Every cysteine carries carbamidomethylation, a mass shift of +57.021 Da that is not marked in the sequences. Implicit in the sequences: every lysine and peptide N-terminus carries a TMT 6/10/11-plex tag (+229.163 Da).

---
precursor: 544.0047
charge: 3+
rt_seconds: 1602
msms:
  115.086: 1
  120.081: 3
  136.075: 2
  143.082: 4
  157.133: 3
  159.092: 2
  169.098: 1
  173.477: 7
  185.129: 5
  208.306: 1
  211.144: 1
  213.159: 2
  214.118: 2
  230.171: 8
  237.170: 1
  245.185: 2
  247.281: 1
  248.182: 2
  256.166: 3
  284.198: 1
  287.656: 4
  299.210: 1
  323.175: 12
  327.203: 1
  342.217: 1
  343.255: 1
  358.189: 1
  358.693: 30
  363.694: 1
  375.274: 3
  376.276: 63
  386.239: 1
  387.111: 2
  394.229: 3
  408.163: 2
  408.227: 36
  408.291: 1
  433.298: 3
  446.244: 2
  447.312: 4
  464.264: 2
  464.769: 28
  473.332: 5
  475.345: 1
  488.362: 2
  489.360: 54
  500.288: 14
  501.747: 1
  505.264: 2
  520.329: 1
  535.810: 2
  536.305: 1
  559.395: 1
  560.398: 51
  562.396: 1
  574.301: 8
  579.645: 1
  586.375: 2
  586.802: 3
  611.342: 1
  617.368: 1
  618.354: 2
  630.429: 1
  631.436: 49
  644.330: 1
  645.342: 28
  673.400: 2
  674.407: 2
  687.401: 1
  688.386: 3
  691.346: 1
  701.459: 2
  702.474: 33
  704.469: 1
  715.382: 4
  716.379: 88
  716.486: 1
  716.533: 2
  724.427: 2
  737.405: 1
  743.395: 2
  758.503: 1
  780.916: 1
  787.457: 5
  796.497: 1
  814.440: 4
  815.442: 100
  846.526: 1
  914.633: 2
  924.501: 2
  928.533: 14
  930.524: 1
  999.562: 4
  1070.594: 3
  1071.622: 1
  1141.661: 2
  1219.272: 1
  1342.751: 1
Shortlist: {"SEQAAVLAAAIK": "99%"}
Mods: only the fixed ones
Elemental formula: C67[13C]8H130N16[15N]2O21
Precursor error: +3.4 ppm
Matched intensity: 69%
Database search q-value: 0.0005
Protein: Uncharacterized protein (CHLRE_13g581600v5, A8HTX7)
Position in protein: 274-285
Taxon: Chlamydomonas reinhardtii
Order not shown by the fragments: S1-E2
Annotated peaks: int(AA-CO) = 115.086, int(AA) = 143.082, int(LA-CO) = 157.133, int(LA) = 185.129, int(VL) = 213.159, int(AAA) = 214.118, intact tag = 230.171, y2^2 = 245.185, int(LAA) = 256.166, int(AVL) = 284.198, int(LAAA) = 327.203, y1 = 376.276, b2 = 446.244, y2 = 489.360, y3 = 560.398, b3 = 574.301, y4 = 631.436, b4 = 645.342, a5 = 688.386, y5 = 702.474, b5 = 716.379, a6 = 787.457, b6 = 815.442, y7 = 914.633, b7 = 928.533, b8 = 999.562, b9 = 1070.594

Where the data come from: The sample derives from Chlamydomonas reinhardtii. Enzyme: trypsin. Tandem mass spectra were obtained on Orbitrap Fusion by means of HCD fragmentation.